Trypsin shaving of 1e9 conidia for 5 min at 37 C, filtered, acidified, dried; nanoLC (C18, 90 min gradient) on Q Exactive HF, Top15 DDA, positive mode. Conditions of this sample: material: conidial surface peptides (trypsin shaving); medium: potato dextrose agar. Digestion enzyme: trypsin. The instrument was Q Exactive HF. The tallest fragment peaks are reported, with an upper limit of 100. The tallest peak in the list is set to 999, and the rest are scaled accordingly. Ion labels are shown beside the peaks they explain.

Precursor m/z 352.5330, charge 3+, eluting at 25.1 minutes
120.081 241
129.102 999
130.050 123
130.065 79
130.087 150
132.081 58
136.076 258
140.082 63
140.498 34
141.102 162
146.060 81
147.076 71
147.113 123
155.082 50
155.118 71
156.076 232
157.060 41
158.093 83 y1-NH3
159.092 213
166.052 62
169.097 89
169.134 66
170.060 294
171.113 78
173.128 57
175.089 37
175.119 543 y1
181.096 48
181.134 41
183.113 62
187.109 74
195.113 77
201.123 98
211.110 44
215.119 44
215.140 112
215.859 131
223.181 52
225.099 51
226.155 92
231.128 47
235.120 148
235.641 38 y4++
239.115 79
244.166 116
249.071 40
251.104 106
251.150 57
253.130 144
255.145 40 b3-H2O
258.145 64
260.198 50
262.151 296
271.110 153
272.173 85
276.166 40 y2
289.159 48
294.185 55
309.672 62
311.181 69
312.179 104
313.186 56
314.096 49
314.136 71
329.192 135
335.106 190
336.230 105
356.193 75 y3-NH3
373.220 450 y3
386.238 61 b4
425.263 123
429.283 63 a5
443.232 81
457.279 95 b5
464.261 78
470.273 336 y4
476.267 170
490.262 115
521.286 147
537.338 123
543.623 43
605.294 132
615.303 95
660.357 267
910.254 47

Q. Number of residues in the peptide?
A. 10 residues.

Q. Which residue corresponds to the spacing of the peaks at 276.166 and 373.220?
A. Subtraction gives 97.054, which matches the residue mass of proline (P) (97.053).

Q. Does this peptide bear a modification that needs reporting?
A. No.

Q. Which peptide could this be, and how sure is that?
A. KSGLAEPPTR
Est. probability: 0.99
Alternative assignments: none